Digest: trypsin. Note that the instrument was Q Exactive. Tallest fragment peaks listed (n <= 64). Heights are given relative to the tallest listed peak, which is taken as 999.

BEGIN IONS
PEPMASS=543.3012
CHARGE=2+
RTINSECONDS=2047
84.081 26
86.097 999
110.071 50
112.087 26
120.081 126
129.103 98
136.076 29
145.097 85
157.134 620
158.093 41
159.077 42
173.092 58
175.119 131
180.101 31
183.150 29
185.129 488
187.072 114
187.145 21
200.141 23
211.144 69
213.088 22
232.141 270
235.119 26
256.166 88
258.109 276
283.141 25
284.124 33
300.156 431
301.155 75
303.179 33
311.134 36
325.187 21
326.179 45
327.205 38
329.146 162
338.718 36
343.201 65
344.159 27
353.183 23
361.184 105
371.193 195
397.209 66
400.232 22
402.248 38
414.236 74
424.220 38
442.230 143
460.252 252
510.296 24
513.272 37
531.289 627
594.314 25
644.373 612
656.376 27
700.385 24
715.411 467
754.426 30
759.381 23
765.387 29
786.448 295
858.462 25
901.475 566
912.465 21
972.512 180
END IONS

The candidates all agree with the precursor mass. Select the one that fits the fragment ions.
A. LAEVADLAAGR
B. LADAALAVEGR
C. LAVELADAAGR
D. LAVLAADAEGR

B.

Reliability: confident, 99%
Identified fragments:
y1: 175.119
y2: 232.141
y3: 361.184
y4: 460.252
y5: 531.289
y6: 644.373
y7: 715.411
y8: 786.448
y9: 901.475
y10: 972.512
b2: 185.129
b3: 300.156
b4: 371.193
b5: 442.230
y1-NH3: 158.093
y3-NH3: 344.159
b4-H2O: 353.183
b5-H2O: 424.220
a2: 157.134
a5: 414.236
AD-CO internal: 159.077
AD internal: 187.072
AAL internal: 256.166
ADA internal: 258.109
AALA internal: 327.205
ADAA internal: 329.146
L/I immonium: 86.097
R-NH3 immonium: 112.087